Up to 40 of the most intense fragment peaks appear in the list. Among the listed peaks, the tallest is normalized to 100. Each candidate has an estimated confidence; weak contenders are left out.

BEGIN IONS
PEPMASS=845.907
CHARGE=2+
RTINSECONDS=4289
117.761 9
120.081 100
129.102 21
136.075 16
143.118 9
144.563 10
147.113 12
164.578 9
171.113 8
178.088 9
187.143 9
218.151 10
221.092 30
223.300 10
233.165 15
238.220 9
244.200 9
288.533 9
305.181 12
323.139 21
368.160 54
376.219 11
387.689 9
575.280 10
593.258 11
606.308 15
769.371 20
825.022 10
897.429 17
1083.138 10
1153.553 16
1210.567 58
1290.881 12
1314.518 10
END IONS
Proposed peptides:
1) YGFIGGAQQYTEASAK (confidence 99%)
Chemical formula: C76H111N19O25
Matched intensity: 68%
Residues the ladder does not order: Y1-G2, G6-Q8, T11-E12
Fragment matches:
- imm. F, 120.081
- y1-18, 129.102
- imm. Y, 136.075
- int IG-28, 143.118
- y1, 147.113
- int IG, 171.113
- y2, 218.151
- b2, 221.092
- y3, 305.181
- b3, 368.160
- y4, 376.219
- y6, 606.308
- y7, 769.371
- y8, 897.429
- y11, 1153.553
- y12, 1210.567

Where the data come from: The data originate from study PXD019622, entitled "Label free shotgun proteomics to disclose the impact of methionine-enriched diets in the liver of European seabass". The sample was sourced from Dicentrarchus labrax. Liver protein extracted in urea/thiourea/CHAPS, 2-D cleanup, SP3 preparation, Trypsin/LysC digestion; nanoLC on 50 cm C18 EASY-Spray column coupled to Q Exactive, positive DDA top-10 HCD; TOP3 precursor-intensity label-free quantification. The sample: material: liver; time: 85 days of feeding. Proteolytic enzyme: trypsin. The mass spectrometer was Q Exactive.